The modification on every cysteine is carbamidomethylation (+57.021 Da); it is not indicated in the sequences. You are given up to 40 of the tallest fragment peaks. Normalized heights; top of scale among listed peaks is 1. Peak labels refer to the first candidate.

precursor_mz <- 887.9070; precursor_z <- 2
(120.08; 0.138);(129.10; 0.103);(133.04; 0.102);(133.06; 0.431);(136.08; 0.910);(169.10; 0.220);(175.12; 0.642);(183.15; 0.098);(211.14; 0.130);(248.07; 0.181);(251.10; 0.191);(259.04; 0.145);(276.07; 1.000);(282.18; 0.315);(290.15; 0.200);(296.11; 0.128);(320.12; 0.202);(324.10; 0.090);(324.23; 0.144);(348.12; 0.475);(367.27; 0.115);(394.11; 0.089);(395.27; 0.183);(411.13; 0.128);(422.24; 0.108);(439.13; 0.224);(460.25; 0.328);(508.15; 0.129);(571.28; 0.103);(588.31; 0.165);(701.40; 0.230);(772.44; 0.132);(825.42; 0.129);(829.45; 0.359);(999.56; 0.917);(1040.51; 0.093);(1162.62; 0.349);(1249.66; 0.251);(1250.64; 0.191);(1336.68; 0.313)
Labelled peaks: 133.04 = imm C(cam) | 136.08 = imm Y | 175.12 = y1+ | 248.07 = a2+ | 251.10 = YS internal | 276.07 = b2+ | 290.15 = y2+ | 296.11 = CY-CO internal | 324.10 = CY internal | 411.13 = a3+ | 439.13 = b3+ | 460.25 = y4+ | 508.15 = b4-H2O+ | 571.28 = y5-NH3+ | 588.31 = y5+ | 701.40 = y6+ | 772.44 = y7+ | 829.45 = y8+ | 999.56 = y10+ | 1162.62 = y11+ | 1249.66 = y12+ | 1336.68 = y13+
Rank 1: DCYSSYLGGALQGIDR, confident, 98%
Formula: C75H115N21O27S
Monoisotopic mass: 1773.7992 Da
Share of listed intensity explained: 68%
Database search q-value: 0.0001
Species: Neurospora crassa

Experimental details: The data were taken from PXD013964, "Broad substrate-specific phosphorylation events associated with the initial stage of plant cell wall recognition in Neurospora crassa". Species sampled: Neurospora crassa. The sample: strain: FGSC 2489; genotype: wild type; medium: Vogel's salts, pre-grown on 2% sucrose; treatment: glucomannodextrins; dose: 2 mM; time: 2 minute. Digestion was done with trypsin. What were the spectra measured on? Q Exactive.